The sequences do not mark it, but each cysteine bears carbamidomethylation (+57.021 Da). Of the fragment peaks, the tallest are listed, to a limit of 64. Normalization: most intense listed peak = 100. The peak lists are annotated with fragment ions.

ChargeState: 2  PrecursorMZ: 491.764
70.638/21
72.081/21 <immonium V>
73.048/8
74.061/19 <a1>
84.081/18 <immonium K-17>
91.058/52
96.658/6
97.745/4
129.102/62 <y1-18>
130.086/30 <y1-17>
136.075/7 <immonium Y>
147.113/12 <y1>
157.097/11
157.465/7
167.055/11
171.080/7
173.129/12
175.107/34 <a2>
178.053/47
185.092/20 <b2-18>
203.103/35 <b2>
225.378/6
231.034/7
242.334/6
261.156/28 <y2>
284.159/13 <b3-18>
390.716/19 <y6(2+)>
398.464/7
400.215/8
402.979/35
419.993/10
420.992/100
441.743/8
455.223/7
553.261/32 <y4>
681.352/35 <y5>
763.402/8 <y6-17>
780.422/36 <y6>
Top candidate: TTVKYENK [very strong, 99%]
Mods: none
Matched intensity: 53%
Precursor neutral mass: 981.513 Da

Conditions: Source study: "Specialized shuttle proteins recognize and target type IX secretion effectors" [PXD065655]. Source species: Flavobacterium johnsoniae. Experimental condition: strain: CJ1827 (streptomycin-resistant derivative of ATCC 17061); material: cell lysate; medium: Casitone Yeast Extract (CYE); extract: anti-GFP co-immunoprecipitation after DSSO cross-linking. The proteins had been digested by trypsin. Data acquired on Q Exactive Plus. Fragment m/z values are singly charged equivalents where a charge could be assigned, and as recorded otherwise.